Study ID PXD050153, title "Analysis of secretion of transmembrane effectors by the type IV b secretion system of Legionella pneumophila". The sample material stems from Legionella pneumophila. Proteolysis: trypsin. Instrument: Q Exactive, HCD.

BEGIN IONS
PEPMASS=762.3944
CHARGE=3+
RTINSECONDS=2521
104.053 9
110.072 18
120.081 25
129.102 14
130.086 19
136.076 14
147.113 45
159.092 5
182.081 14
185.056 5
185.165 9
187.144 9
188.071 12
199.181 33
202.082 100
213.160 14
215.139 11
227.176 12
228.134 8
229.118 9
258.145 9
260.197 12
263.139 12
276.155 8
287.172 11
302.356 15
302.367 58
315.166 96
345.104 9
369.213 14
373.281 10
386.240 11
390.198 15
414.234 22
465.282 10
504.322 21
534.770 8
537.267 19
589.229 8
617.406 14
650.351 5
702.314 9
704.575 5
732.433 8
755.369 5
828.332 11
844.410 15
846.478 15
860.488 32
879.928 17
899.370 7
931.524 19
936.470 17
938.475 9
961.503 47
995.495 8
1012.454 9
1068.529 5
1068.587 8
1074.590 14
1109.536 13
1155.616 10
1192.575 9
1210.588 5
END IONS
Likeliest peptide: SNLVLAGGTDAMSHAPLLFNEK
Match confidence: 0.99
Chemical formula: C100H161N27O32S
Theoretical neutral mass: 2284.1522 Da
Precursor error: +4.0 ppm
Intensity explained: 58%
Backbone bonds with an ion: 14 of 21
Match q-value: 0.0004
Stretches of unproven order: S1-N2, G7-M12, P16-L17
Assigned peaks:
- y1, 147.113
- y2, 276.155
- y3, 390.198
- y4, 537.267
- y5, 650.351
- y7, 860.488
- y8, 931.524
- y9, 1068.587
- y10, 1155.616
- y16^2, 844.410
- y17^2, 879.928
- y18^2, 936.470
- b2, 202.082
- b3, 315.166
- b4, 414.234
- y1-H2O, 129.102
- y1-NH3, 130.086
- y2-H2O, 258.145
- b2-NH3, 185.056
- a3, 287.172
- a4, 386.240
- internal-LV-CO, 185.165
- internal-LL-CO, 199.181
- internal-LV, 213.160
- internal-LL, 227.176
- internal-NL, 228.134
- imm(M), 104.053
- imm(H), 110.072
- imm(F), 120.081